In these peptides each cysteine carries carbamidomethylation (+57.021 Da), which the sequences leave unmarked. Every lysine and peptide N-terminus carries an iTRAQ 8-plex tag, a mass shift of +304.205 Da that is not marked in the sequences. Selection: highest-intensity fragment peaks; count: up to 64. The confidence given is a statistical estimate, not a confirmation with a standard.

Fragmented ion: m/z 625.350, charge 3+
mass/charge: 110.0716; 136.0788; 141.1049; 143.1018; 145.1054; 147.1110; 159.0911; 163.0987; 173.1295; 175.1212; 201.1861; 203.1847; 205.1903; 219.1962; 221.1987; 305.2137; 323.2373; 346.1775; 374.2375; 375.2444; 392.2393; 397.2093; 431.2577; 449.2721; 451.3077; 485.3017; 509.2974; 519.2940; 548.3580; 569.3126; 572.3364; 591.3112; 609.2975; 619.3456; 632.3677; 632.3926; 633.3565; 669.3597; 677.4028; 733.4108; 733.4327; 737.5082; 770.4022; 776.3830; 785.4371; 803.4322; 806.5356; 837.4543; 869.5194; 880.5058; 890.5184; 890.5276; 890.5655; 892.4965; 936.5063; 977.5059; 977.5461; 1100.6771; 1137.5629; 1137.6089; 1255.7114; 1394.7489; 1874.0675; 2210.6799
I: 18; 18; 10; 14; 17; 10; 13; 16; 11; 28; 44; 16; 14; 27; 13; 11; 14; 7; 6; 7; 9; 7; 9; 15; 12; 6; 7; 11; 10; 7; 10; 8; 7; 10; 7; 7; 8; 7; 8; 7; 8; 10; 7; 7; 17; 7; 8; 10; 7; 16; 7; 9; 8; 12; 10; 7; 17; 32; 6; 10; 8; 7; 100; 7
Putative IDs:
- KCPFTGTVSIR, probability 99%
Chemical formula: C69[13C]14H140N22[15N]2O22S
Theoretical neutral mass: 1873.0705 Da
Neutral mass: 1873.028 Da
Order not shown by the fragments: P3-F4, G6-I10
Peak labels: 175.1212 is y1 | 449.2721 is b2²⁺ | 619.3456 is p-H2O³⁺ | 632.3677 is y6 | 733.4108 is y7 | 737.5082 is b1 | 785.4371 is b9-NH3²⁺ | 880.5058 is b2-NH3 | 977.5461 is y9 | 1137.5629 is y10 | 1874.0675 is p

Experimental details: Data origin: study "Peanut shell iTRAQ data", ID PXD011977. Biological source: Arachis hypogaea. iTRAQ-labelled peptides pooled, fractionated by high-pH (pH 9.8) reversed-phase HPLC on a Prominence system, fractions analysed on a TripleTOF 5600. Sample details: run type: fraction series; material: shell; extract: high-pH reversed-phase peptide fraction; itraq channels: mixed treatment conditions. Peptides were generated by digestion with trypsin. The mass spectrometer was TripleTOF 5600.